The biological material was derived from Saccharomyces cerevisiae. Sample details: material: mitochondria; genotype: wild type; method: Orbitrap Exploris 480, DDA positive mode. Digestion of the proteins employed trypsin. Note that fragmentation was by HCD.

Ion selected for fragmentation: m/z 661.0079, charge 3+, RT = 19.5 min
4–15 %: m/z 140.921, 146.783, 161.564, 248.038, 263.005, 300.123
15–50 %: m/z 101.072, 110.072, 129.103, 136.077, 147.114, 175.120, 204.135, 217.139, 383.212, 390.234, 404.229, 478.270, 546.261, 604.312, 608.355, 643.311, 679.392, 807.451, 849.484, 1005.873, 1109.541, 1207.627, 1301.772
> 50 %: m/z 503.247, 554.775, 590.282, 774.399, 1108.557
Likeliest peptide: PGTRPVAQGEDVIASPSDGK 90%
PTMs: none | Monoisotopic mass: 1979.9912 Da | Share of listed intensity explained: 70% | Bond coverage: 9 of 19 | Protein's organism: Saccharomyces cerevisiae
Annotation:
y1	147.114
y2	204.135
y5	503.247
y6	590.282
y8	774.399
b6	608.355
b7	679.392
b8	807.451
b8^2	404.229
b11	1108.557
b11^2	554.775
b12	1207.627
b12^2	604.312
y1-18	129.103
y7-18	643.311
b11-17^2	546.261
int PSD	300.123
immonium Q	101.072